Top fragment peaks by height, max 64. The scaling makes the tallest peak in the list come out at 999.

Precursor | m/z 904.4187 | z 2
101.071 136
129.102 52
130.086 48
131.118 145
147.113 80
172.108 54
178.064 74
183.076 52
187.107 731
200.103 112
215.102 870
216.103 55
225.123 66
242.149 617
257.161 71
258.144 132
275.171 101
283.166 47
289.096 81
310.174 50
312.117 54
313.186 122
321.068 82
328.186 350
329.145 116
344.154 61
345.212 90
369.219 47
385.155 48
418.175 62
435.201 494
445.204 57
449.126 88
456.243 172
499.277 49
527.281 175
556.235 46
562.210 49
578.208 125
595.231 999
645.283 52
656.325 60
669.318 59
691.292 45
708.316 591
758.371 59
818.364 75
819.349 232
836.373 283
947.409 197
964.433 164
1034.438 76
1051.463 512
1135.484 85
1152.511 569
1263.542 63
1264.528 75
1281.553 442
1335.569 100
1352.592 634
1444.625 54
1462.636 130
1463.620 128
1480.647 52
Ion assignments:
- 147.113: y1 +K
- 275.171: y2 +Q
- 435.201: y3 +C[Carbamidomethyl]
- 595.231: y4 +C[Carbamidomethyl]
- 708.316: y5 +L
- 836.373: y6 +Q
- 964.433: y7 +Q
- 1051.463: y8 +S
- 1152.511: y9 +T
- 1281.553: y10 +E
- 1352.592: y11 +A
- 1480.647: y12 +Q
- 215.102: b2 +DV
- 328.186: b3 +L
- 456.243: b4 +Q
- 527.281: b5 +A
- 656.325: b6 +E
- 129.102: y1-H2O
- 130.086: y1-NH3
- 257.161: y2-H2O
- 258.144: y2-NH3
- 418.175: y3-NH3
- 578.208: y4-NH3
- 691.292: y5-NH3
- 819.349: y6-NH3
- 947.409: y7-NH3
- 1034.438: y8-NH3
- 1135.484: y9-NH3
- 1263.542: y10-H2O
- 1264.528: y10-NH3
- 1335.569: y11-NH3
- 1462.636: y12-H2O
- 1463.620: y12-NH3
- 310.174: b3-H2O
- 187.107: a2
- 172.108: int. QA-CO
- 200.103: int. QA
- 242.149: int. LQ
- 289.096: int. C[Carbamidomethyl]Q
- 313.186: int. LQA
- 321.068: int. C[Carbamidomethyl]C[Carbamidomethyl]
- 329.145: int. QAE
- 344.154: int. SQQ
- 445.204: int. TSQQ
- 449.126: int. C[Carbamidomethyl]C[Carbamidomethyl]Q
- 562.210: int. QLC[Carbamidomethyl]C[Carbamidomethyl]
- 101.071: imm. Q
Assignment: DVLQAETSQQLC[Carbamidomethyl]C[Carbamidomethyl]QK - 99%
Modified residues: carbamidomethylation on C12 and carbamidomethylation on C13
Monoisotopic mass: 1806.8240 Da
Share of listed intensity explained: 91%
Bond coverage: 13 of 14
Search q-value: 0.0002

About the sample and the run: The data also served to build spectral libraries for DIA and PRM assays of SARS-CoV-2 proteins. The sample was digested using trypsin. Instrument = Orbitrap Fusion Lumos.